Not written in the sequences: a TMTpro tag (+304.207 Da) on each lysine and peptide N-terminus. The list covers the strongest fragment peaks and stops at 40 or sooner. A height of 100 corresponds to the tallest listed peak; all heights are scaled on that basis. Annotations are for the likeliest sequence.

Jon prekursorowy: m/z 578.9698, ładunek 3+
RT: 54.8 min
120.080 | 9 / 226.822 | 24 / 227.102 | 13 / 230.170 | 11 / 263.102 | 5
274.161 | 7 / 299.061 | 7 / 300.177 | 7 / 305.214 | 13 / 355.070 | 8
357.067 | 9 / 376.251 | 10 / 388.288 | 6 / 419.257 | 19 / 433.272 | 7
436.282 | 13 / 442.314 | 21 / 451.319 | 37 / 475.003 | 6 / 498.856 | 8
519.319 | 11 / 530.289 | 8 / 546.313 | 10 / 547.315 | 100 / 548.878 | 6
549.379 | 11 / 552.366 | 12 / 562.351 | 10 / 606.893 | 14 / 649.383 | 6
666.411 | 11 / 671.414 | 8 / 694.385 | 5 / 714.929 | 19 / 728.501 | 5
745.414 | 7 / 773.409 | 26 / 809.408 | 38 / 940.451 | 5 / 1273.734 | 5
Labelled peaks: 451.319 (y1), 552.366 (y2), 666.411 (y3), 376.251 (b1), 433.272 (b2), 547.315 (b3), 694.385 (b4), 809.408 (b5), 940.451 (b6), 649.383 (y3-NH3), 530.289 (b3-NH3), 519.319 (a3), 263.102 (int(FN(deam))), 120.080 (F immonium), 305.214 (intact tag)
Proposed peptides:
1) AGNFN(deam)MENTK | confident, 99%
Modified residues: deamidation on N5; Chemical formula: C62[13C]14H121N15[15N]4O24S; Calculated mass: 1733.8904 Da; Error: -1.6 ppm; Explained intensity: 50%; Taxon: Bdellovibrio bacteriovorus; Neutral mass: 1733.888 Da; Residues whose order the peaks leave open: none

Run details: Protein digestion was performed with trypsin. Measurements were performed with Orbitrap Fusion Lumos as the instrument.